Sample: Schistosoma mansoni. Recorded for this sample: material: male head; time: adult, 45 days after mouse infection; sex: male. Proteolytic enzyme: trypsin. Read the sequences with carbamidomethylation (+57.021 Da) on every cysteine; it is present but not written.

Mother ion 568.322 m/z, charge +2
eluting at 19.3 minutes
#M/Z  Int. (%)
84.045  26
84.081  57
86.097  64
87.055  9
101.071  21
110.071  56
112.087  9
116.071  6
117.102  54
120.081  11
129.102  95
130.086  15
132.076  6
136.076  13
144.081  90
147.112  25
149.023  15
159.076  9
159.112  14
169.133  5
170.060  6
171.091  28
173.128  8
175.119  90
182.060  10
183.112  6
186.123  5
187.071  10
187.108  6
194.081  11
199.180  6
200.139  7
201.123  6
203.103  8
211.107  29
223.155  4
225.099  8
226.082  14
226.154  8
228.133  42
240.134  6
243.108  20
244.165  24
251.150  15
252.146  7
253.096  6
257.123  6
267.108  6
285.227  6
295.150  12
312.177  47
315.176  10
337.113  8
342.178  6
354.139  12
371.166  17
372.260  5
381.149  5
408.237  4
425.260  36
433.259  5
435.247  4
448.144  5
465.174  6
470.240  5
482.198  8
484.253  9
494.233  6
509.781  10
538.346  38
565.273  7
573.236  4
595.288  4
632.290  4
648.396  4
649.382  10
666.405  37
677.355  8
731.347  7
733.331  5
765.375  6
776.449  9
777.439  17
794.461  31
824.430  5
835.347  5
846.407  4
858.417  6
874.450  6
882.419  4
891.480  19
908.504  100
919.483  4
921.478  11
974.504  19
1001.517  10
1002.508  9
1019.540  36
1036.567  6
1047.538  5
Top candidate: VQNQQLLHR
Certainty: 0.99
Theoretical neutral mass: 1134.6258 Da; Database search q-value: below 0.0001; Source protein: Putative methionyl-tRNA synthetase (G4V705); Position in protein: 33-41; Species: Schistosoma mansoni; Neutral mass: 1134.629 Da
Interpreted peaks: {"imm Q-NH3": 84.045, "imm L/I": 86.097, "imm N": 87.055, "imm Q": 101.071, "imm H": 110.071, "imm R-NH3": 112.087, "y1": 175.119, "a2": 200.139, "b2-NH3": 211.107, "internal LH-CO": 223.155, "b2": 228.133, "internal QN": 243.108, "internal LH": 251.150, "internal QQ": 257.123, "y2-NH3": 295.150, "y2": 312.177, "b3": 342.178, "internal QNQ": 371.166, "y3-NH3": 408.237, "y3": 425.260, "b4": 470.240, "internal NQQL": 484.253, "y4": 538.346, "y5-NH3": 649.382, "y5": 666.405, "y6-NH3": 777.439, "y6": 794.461, "y7-NH3": 891.480, "y7": 908.504, "y8-NH3": 1019.540, "y8": 1036.567}